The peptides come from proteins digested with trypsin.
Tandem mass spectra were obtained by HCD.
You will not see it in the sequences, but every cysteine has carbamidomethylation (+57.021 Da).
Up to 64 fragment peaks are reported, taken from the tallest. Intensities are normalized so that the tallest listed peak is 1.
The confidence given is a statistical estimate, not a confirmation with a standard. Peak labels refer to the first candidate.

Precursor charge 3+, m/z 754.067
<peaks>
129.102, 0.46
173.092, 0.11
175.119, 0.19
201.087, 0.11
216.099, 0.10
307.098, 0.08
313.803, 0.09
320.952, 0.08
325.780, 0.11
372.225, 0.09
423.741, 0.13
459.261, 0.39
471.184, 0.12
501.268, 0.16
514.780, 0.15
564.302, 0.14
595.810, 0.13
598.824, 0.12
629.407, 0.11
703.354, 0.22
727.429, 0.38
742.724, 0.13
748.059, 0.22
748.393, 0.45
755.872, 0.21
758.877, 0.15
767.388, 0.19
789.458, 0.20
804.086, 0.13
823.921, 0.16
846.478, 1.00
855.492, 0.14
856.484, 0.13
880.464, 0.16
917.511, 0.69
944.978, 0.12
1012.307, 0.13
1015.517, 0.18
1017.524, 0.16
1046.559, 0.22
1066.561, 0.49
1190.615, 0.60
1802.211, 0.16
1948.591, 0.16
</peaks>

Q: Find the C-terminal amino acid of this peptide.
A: Arginine (R)

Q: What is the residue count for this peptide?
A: Length: 22 residues.

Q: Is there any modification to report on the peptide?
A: Yes: deamidation on Q13.

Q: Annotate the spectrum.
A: 173.092 = int(TA), 175.119 = y(1)+, 201.087 = int(AE), 216.099 = int(QS), 372.225 = b(4)+, 423.741 = y(8)++, 459.261 = y(9)++, 501.268 = b(5)+, 514.780 = y(10)-H2O++, 564.302 = b(11)++, 595.810 = y(12)++, 598.824 = b(12)-H2O++, 703.354 = y(14)++, 727.429 = b(7)+, 748.059 = parent-H2O+++, 748.393 = parent-NH3+++, 755.872 = b(16)-H2O++, 758.877 = y(15)-NH3++, 767.388 = y(15)++, 789.458 = y(7)+, 823.921 = y(16)++, 846.478 = y(8)+, 855.492 = b(8)+, 880.464 = y(17)++, 917.511 = y(9)+, 944.978 = y(18)++, 1046.559 = y(10)+, 1066.561 = y(21)++, 1190.615 = y(12)+

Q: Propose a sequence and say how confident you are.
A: KTAAELLQSQGSQ(deam)AGGSQTLKR
Est. probability: 99%
Could also be: none

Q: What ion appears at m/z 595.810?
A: The signal at m/z 595.810 corresponds to y(12)++, namely the last 12 residues (GSQAGGSQTLKR), charge 2+.